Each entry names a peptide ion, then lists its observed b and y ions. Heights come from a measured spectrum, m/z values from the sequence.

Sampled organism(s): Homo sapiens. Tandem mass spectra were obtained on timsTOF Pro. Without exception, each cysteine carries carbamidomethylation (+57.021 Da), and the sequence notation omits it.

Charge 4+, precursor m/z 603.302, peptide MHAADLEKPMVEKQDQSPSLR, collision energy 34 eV
269.107 999 b2
340.144 538 b3
411.181 223 b4
472.288 727 y4
526.208 429 b5
559.320 505 y5
594.304 445 y10²⁺
612.299 163 b11²⁺
639.292 206 b6
643.839 451 y11²⁺
687.378 494 y6
709.359 483 y12²⁺
757.885 418 y13²⁺
768.334 310 b7
802.405 451 y7
930.464 592 y8
1036.028 402 y18²⁺
1124.523 185 b10

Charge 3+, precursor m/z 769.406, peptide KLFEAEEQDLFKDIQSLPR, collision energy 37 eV
242.186 53 b2
389.255 717 b3
472.288 529 y4
478.780 694 y8²⁺
552.314 494 y9²⁺
600.346 999 y5
608.856 276 y10²⁺
713.430 382 y6
718.377 835 b6
794.920 165 y13²⁺
797.393 605 b13²⁺
828.457 259 y7
847.420 335 b7
894.960 370 y15²⁺
917.965 359 b15²⁺
956.552 247 y8
959.481 388 y16²⁺
975.478 335 b8
1033.016 793 y17²⁺
1089.557 570 y18²⁺
1103.621 194 y9
1203.589 335 b10
1216.705 276 y10

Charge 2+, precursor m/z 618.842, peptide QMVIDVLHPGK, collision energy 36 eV
260.106 550 b2
301.187 569 y3
438.246 645 y4
551.330 256 y5
587.286 151 b5
650.398 336 y6
765.425 999 y7
799.438 256 b7
878.509 313 y8
977.578 294 y9
1108.618 219 y10

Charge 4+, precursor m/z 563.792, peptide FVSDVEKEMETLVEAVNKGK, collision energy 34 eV
332.229 468 y3
446.272 630 y4
545.341 324 y5
616.378 981 y6
745.420 558 y7
805.409 99 b7
844.489 81 y8
957.573 558 y9
960.967 81 b17²⁺
1003.509 999 y18²⁺
1058.620 486 y10

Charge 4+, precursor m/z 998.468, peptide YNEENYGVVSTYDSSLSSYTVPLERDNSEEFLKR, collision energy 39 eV
407.156 683 b3
536.199 458 b4
650.242 608 b5
813.305 68 b6
870.326 541 b7
908.484 548 y7
916.979 999 y15²⁺
969.395 548 b8
998.510 917 y16²⁺
1042.026 571 y17²⁺
1068.463 661 b9
1085.542 593 y18²⁺
1142.084 390 y19²⁺
1185.600 383 y20²⁺
1286.630 706 y22²⁺
1462.201 736 y25²⁺